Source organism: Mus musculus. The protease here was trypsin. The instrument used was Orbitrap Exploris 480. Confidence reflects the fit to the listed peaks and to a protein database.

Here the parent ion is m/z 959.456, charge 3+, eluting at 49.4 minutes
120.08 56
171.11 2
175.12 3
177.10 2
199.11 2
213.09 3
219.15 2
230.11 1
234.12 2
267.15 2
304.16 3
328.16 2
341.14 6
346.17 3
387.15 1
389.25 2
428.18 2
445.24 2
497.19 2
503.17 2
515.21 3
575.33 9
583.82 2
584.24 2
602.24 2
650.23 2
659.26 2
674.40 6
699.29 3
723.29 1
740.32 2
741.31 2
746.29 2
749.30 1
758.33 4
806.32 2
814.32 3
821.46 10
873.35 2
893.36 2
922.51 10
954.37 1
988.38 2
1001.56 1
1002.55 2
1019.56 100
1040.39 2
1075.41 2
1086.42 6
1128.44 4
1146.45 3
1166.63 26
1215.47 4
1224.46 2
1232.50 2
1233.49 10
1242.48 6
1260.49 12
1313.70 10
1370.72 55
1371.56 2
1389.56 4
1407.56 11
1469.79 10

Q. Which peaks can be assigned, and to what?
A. 175.12 is y1, 389.25 is y3, 575.33 is y4, 674.40 is y5, 821.46 is y6, 922.51 is y7, 1019.56 is y8, 1166.63 is y9, 583.82 is y9(2+), 1313.70 is y10, 1370.72 is y11, 1469.79 is y12, 387.15 is b4, 515.21 is b5, 602.24 is b6, 659.26 is b7, 758.33 is b8, 873.35 is b9, 988.38 is b10, 1075.41 is b11, 1146.45 is b12, 1260.49 is b13, 1407.56 is b14, 740.32 is b8-H2O, 741.31 is b8-NH3, 1128.44 is b12-H2O, 1242.48 is b13-H2O, 1389.56 is b14-H2O, 1232.50 is a13, 171.11 is internal PT-CO, 199.11 is internal PT, 213.09 is internal PD, 304.16 is internal FVG, 328.16 is internal FPT-H2O, 341.14 is internal PDQ, 346.17 is internal FPT, 428.18 is internal SPDQ, 445.24 is internal PTFV, 120.08 is F immonium

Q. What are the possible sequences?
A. SSPDQSGVDDSANFVGFFPTFVWTLR (99%)

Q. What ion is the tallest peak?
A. For m/z 1019.56, the assignment is y8: the last 8 residues (PTFVWTLR), charge 1+.